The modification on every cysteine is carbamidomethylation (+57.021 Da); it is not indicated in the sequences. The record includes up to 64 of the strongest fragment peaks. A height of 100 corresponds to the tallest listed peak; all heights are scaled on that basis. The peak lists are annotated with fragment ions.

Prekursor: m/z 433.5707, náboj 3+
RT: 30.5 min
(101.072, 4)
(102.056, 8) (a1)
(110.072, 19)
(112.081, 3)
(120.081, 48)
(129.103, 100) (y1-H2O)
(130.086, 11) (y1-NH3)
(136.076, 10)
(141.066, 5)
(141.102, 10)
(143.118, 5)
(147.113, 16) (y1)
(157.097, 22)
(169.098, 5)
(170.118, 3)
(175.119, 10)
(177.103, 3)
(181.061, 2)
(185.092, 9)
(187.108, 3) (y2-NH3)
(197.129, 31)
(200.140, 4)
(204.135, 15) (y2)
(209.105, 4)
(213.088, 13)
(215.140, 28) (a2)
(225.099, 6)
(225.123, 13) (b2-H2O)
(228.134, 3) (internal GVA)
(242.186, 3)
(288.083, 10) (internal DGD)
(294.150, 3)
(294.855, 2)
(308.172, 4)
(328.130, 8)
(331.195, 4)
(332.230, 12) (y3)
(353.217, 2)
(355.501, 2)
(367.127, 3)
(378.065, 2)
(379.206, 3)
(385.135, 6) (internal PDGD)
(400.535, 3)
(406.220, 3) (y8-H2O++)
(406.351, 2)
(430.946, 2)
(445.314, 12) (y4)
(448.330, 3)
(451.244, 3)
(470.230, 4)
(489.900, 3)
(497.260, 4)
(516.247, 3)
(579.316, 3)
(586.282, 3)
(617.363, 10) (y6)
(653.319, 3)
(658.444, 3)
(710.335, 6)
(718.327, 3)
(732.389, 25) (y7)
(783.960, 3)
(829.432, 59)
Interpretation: ELGVAPDGDLKGK
Posterior probability: 0.99
Calculated monoisotopic mass: 1297.6878 Da
Mass error: +1.9 ppm
Matched intensity: 43%
Bond coverage: 6 of 12
Protein match: Urocanate hydratase (hutU, S5ZXF6)

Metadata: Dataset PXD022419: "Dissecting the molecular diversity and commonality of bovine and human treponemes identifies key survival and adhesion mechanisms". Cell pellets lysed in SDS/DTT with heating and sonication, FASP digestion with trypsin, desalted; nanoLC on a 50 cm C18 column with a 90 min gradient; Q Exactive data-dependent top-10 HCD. Proteins were cut into peptides with trypsin. The measurements were made on Q Exactive.